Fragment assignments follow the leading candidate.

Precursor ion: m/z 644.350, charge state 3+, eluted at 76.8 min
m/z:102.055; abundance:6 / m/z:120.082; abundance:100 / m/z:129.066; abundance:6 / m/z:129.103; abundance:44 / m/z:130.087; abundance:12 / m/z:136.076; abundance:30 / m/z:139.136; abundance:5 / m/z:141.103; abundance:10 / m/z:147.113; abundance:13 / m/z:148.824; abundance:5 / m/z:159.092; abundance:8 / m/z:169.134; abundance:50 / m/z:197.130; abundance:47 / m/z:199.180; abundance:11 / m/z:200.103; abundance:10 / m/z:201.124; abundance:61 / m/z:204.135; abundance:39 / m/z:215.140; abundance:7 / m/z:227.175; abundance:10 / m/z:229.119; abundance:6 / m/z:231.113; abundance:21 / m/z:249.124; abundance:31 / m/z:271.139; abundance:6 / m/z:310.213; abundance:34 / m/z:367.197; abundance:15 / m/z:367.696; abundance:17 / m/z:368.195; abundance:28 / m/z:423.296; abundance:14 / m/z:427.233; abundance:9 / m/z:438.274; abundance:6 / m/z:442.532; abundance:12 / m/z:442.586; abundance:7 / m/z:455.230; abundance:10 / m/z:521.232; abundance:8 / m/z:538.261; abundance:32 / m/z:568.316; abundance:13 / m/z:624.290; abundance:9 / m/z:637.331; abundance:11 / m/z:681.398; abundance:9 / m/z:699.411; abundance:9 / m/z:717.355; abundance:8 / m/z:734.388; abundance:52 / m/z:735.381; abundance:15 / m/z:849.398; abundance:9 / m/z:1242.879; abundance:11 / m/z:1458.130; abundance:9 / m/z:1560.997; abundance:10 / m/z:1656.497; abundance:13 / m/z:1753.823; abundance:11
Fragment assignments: {"147.113": "y1 +K", "204.135": "y2 +G", "367.197": "y3 +Y", "538.261": "y5 +GN", "637.331": "y6 +V", "734.388": "y7 +P", "367.696": "y7^2", "849.398": "y8 +D", "699.411": "b6", "129.103": "y1-18", "130.087": "y1-17", "521.232": "y5-17", "717.355": "y7-17", "455.230": "b4-18", "568.316": "b5-18", "681.398": "b6-18", "102.055": "a1", "249.124": "a2", "129.066": "internal AG", "169.134": "internal PV-28", "197.130": "internal PV", "199.180": "internal LL-28", "200.103": "internal AGA", "227.175": "internal LL", "271.139": "internal VGN", "310.213": "internal PVL", "368.195": "internal PVGN", "423.296": "internal PVLL", "120.082": "imm(F)", "136.076": "imm(Y)"}
Peptide call: EFPVLLLAGAADPVGNYGK
Estimated confidence: 0.90
Not ruled out: none found
PTMs: none | Calculated mass: 1930.0200 Da | Bond coverage: 8 of 18 | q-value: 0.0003 | From protein: Hydrolase, alpha/beta domain protein (FUT82_13845, A0A0B7GUP8) | Measured neutral mass: 1930.028 Da | Residues whose order the peaks leave open: E1-L6, L7-A11, G15-N16

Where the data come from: Comparative genomics of bovine digital dermatitis treponemes, human treponemes and a bovine gastrointestinal treponeme, supported by shotgun proteomics of the sequenced strains grown in routine culture. Proteomes were used to confirm expression of genes unique to bovine strains, such as the phosphate utilisation cluster and the mannuronic acid sugar pathway. Sample conditions: material: cell pellet. The proteins had been digested by trypsin. Instrument = Q Exactive.